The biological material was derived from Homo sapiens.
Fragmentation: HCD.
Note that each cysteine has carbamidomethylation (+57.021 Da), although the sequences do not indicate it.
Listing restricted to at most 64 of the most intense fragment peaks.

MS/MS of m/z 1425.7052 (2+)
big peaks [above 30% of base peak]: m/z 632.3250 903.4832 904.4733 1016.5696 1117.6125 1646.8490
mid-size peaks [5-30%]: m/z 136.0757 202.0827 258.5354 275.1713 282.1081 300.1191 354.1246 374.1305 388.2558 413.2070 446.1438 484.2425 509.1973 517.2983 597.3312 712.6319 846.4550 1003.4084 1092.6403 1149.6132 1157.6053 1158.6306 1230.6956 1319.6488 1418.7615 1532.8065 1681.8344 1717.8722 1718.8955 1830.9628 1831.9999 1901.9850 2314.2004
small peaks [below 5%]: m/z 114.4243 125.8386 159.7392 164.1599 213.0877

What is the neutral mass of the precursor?
Evaluating 2 × (m/z − 1.00728) gives 2849.396 Da.

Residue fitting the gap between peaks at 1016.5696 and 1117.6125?
The peaks are 101.0429 apart, matching threonine (T) with residue mass 101.0477.

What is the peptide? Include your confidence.
NSDGYPDSLALANNSTLTIGTIDEIQK
Match probability: 0.99

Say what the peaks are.
136.08: Y immonium, 202.08: b2, 213.09: int. PD, 275.17: y2, 282.11: int. PDS-H2O, 300.12: int. PDS, 374.13: b4, 388.26: y3, 484.24: int. PDSLA, 517.30: y4, 632.33: y5, 846.46: y7, 903.48: y8, 1003.41: b10-NH3, 1016.57: y9, 1117.61: y10, 1157.61: y22^2+, 1230.70: y11, 1418.76: y13, 1532.81: y14, 1646.85: y15, 1717.87: y16, 1830.96: y17, 1901.99: y18, 2314.20: y22

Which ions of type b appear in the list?
b2 and b4.

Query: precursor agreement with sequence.
The m/z should be 1425.7038 in theory, so the error is +1.0 ppm.

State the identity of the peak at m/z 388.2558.
mz=388.2558; ion=y3; description=the last 3 residues (IQK), charge 1+

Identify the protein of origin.
DNA damage-binding protein 1 (DDB1, Q16531), residues 683 to 709.